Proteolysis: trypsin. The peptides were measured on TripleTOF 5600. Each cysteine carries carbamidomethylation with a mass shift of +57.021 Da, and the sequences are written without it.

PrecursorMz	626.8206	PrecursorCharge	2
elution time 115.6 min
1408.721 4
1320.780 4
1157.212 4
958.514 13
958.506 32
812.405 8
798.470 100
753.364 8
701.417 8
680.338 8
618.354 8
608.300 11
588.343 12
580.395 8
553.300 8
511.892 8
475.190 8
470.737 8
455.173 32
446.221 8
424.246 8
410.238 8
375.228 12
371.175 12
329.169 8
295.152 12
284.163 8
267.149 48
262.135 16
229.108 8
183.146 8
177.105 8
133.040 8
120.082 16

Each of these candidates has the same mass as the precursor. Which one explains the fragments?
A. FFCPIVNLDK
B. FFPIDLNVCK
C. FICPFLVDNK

A; FFCPIVNLDK.

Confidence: 99%
Ion assignments:
120.08	F immonium
262.14	y(2)+
267.15	a(2)+
371.18	int(CPI)
375.23	y(3)+
455.17	b(3)+
553.30	y(9)++
588.34	y(5)+
701.42	y(6)+
798.47	y(7)+
958.51	y(8)+